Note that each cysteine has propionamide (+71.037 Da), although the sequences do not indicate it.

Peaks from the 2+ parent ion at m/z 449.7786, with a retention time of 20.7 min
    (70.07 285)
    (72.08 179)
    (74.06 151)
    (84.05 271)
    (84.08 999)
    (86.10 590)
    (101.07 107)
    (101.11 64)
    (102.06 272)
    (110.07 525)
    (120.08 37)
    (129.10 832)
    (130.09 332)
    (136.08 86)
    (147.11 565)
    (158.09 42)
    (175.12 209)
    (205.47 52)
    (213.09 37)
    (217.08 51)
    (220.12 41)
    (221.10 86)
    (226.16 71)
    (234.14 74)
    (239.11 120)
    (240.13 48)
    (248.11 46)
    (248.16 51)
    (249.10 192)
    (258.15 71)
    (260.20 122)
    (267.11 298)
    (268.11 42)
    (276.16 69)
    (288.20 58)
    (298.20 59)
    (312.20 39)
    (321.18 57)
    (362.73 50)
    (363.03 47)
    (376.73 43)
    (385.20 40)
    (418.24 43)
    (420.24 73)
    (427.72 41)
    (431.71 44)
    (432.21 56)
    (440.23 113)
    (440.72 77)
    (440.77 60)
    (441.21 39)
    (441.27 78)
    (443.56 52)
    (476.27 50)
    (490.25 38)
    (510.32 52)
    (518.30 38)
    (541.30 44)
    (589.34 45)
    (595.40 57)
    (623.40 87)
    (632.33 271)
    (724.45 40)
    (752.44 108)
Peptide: RKPQLEK
Estimated confidence: 60%
Precursor neutral mass: 897.543 Da
Interpreted peaks:
* 70.07 = Imm-P
* 84.05 = Imm-E-H2O
* 84.08 = Imm-K-NH3
* 86.10 = Imm-L/I
* 101.07 = Imm-Q
* 101.11 = Imm-K
* 102.06 = Imm-E
* 129.10 = y1-H2O
* 130.09 = y1-NH3
* 147.11 = y1
* 258.15 = y2-H2O
* 276.16 = y2
* 312.20 = b5++
* 362.73 = y6-H2O++
* 376.73 = b6++
* 440.77 = precursor-H2O++
* 441.27 = precursor-NH3++
* 510.32 = b4
* 595.40 = a5
* 623.40 = b5
* 724.45 = a6
* 752.44 = b6

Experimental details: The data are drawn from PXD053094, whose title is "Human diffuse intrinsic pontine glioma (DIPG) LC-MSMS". Derived from Homo sapiens. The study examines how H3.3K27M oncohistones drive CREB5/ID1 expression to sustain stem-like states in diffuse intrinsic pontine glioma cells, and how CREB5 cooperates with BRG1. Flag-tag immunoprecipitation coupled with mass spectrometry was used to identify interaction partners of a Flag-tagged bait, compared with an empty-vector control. The sample: material: anti-Flag immunoprecipitate from whole-cell lysate; extract: Flag affinity pull-down, SDS-PAGE gel bands. The proteins were cleaved with trypsin. Precursors were fragmented using HCD; instrument: Q Exactive HF.